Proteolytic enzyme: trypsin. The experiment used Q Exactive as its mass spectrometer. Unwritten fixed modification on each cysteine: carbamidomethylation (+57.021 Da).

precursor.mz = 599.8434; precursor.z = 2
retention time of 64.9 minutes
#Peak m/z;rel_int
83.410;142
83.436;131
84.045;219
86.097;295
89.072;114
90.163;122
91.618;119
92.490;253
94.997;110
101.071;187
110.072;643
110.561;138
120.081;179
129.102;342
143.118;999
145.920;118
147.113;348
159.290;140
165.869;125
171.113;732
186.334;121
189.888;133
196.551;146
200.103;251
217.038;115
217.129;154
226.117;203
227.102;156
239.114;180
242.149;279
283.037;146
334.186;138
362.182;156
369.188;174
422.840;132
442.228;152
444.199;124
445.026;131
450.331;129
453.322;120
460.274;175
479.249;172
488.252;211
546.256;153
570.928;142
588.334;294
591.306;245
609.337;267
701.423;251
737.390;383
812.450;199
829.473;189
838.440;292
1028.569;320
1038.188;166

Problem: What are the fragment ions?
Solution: 147.113: y1; 460.274: y4; 588.334: y5; 701.423: y6; 829.473: y7; 1028.569: y9; 171.113: b2; 242.149: b3; 129.102: y1-H2O; 812.450: y7-NH3; 143.118: a2; 442.228: internal LQEA; 84.045: E-H2O immonium; 86.097: L/I immonium; 101.071: Q immonium

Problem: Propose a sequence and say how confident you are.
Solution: AVAQQLQEALK
Confidence: 0.99